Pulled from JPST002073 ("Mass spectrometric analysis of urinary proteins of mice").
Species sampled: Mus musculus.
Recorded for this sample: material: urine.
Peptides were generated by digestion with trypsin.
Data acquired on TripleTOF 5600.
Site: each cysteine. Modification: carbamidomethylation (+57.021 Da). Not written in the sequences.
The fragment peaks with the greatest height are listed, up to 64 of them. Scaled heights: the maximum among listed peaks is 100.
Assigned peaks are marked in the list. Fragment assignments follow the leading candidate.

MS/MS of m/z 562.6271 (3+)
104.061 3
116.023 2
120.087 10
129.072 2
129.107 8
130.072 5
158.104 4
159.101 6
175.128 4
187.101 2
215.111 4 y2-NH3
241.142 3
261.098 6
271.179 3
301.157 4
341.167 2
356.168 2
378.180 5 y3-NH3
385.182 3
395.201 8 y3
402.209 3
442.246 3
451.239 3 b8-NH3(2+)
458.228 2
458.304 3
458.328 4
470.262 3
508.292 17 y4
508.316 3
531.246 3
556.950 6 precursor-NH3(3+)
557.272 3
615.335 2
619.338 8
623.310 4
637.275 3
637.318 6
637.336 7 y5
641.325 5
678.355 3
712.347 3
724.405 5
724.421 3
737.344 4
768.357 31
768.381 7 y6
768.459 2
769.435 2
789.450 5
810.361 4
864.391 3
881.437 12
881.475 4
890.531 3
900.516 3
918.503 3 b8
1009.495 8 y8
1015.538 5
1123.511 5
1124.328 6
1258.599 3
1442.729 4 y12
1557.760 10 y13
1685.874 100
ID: KDGKTFQLMELYGR
Confidence: 0.99
Mods: none
Elemental formula: C75H120N20O22S
Calculated monoisotopic mass: 1684.8607 Da
Stretches of unproven order: G3-F6, Q7-L8, Y12-R14